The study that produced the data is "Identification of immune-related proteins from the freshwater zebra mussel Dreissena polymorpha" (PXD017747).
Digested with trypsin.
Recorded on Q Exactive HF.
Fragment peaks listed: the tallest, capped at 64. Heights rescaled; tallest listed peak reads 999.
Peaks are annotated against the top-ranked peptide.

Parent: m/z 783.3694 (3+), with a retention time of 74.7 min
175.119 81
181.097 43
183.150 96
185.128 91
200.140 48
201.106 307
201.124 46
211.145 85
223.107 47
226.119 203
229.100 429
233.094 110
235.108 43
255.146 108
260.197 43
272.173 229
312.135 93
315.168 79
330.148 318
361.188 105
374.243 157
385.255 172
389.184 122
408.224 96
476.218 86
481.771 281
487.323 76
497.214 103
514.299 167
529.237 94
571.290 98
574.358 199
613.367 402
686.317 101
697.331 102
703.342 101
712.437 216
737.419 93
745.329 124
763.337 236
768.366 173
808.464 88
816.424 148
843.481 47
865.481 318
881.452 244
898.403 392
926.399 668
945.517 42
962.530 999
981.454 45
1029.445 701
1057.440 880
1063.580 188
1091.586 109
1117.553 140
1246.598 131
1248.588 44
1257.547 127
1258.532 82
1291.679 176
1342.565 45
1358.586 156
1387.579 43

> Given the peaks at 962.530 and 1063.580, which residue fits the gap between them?
The gap equals 101.050 and corresponds to threonine (T), which has a residue mass of 101.048.

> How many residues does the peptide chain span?
Number of residues: 21.

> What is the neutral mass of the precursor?
First m/z − 1.00728, then × 3: 2347.086 Da.

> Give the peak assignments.
260.197 [y2]; 374.243 [y3]; 487.323 [y4]; 574.358 [y5]; 737.419 [y6]; 808.464 [y7]; 865.481 [y8]; 962.530 [y9]; 481.771 [y9^2]; 1063.580 [y10]; 1291.679 [y12]; 529.237 [b5]; 763.337 [b7]; 926.399 [b8]; 1057.440 [b9]; 945.517 [y9-NH3]; 703.342 [y13-NH3^2]; 312.135 [b3-NH3]; 330.148 [b6-NH3^2]; 745.329 [b7-H2O]; 898.403 [a8]; 1029.445 [a9]; 201.106 [internal MP-CO]; 201.124 [internal SI]; 226.119 [internal PGA]; 229.100 [internal MP]; 233.094 [internal MT]; 235.108 [internal FS]; 315.168 [internal SIN]; 389.184 [internal PGAY]; 476.218 [internal PGAYS]

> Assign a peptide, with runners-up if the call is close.
GDRAEFSYMPMTPGAYSINIK
How sure: 90%

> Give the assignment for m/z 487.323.
m/z 487.323: y4, the last 4 residues (INIK), charge 1+.